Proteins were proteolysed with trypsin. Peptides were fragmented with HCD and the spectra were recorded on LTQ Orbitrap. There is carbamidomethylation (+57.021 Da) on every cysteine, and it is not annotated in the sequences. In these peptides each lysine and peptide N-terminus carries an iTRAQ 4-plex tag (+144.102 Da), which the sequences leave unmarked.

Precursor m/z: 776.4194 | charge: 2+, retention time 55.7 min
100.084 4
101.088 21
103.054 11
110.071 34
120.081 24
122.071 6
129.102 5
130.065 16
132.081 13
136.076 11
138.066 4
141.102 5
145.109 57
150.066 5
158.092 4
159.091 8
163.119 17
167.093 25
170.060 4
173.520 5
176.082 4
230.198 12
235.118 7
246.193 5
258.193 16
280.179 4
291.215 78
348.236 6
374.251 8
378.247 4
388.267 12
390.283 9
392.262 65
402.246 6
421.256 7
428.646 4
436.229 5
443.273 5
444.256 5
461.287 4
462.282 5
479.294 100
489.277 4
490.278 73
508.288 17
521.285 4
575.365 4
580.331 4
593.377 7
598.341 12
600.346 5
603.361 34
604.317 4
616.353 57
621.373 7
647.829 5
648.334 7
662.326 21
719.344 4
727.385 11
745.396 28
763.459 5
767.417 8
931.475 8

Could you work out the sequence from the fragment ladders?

The precursor has m/z 776.4194 and charge 2+, which gives a neutral mass of 1550.824 Da.

y-ion ladder, read starting at the C-terminus, from H2O plus a proton (19.018):
y1 291.215: +272.197 = K(+144.10)
y2 392.262: +101.047 = T
y3 479.294: +87.032 = S
y4 616.353: +137.059 = H
y5 745.396: +129.043 = E
y6 931.475: +186.079 = W
The last y ion falls 620.36 short of MH+, which corresponds to a gap of unknown composition

Start at 1.007 (a proton) and follow the b series from the N-terminus:
b1 258.193: +257.186 = L/I with the terminal +144.10
b2 421.256: +163.063 = Y
b3 508.288: +87.032 = S
b4 621.373: +113.085 = L/I

For the matched peptide, IYSLWEHSTK, the calculated mass is 1550.834 Da. Note that the steps do not separate L from I.

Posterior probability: 0.99
Explained peaks:
mz,ion
110.071,Imm-H
136.076,Imm-Y
145.109,cleaved tag
159.091,Imm-W
230.198,a1
258.193,b1
291.215,y1
374.251,y2-H2O
392.262,y2
421.256,b2
461.287,y3-H2O
479.294,y3
490.278,b3-H2O
508.288,b3
593.377,a4
598.341,y4-H2O
603.361,b4-H2O
616.353,y4
621.373,b4
647.829,y9^2
648.334,y9^2+i
727.385,y5-H2O
745.396,y5
767.417,prec-H2O^2
931.475,y6